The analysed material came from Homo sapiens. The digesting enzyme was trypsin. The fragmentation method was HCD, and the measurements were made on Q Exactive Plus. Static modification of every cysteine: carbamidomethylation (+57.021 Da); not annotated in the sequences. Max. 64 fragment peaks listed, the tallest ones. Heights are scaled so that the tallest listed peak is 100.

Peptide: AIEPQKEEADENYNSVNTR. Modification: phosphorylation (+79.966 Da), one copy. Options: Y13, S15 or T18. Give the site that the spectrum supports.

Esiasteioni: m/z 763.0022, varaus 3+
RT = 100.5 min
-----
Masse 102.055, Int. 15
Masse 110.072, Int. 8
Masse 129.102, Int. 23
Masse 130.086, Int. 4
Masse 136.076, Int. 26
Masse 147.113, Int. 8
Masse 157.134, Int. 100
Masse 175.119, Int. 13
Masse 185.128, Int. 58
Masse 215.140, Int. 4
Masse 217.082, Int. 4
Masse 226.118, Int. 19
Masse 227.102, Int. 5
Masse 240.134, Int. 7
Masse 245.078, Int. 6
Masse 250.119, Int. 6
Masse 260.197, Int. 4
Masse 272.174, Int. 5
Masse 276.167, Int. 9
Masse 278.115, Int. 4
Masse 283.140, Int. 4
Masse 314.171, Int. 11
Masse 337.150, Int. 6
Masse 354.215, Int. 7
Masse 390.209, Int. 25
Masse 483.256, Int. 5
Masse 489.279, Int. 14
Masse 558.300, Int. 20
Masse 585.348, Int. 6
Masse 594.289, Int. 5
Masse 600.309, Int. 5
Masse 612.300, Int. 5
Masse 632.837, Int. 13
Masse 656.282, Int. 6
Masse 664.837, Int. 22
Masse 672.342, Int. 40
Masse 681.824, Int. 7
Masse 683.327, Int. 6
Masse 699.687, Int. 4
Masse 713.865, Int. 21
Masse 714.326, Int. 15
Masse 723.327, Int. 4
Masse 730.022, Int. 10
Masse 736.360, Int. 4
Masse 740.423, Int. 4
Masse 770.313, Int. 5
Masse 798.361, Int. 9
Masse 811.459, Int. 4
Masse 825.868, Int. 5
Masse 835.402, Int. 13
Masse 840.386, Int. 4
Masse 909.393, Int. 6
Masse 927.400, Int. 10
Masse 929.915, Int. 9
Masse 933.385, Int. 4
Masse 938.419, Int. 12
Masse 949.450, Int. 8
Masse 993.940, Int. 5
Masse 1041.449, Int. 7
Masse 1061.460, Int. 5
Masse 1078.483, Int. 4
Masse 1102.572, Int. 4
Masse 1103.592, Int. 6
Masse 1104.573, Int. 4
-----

y5 at 656.282 and y6 at 770.313 can be explained by S15 but not by Y13. The observation of y2 at 276.167, y3 at 390.209 and y4 at 489.279 is consistent with S15 and inconsistent with T18. S15 bears the modification, and the peptide is AIEPQKEEADENYNS[Phospho]VNTR.

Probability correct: 99%
Ions assigned: immonium E 102.055, immonium Y 136.076, a2 157.134, y1 175.119, b2 185.128, int DE-CO 217.082, int PQ 226.118, int EP 227.102, int DE 245.078, int NY-CO 250.119, y2 276.167, int NY 278.115, b3 314.171, int PQK 354.215, y3 390.209, int EPQK 483.256, y4 489.279, y5-H3PO4 558.300, int PQKEE 612.300, y5 656.282, y6-H3PO4 672.342, y6 770.313, y14-H3PO4++ 825.868, y7-H3PO4 835.402, y7 933.385, y16-H3PO4++ 938.419, y8-H3PO4 949.450, y9-H3PO4 1078.483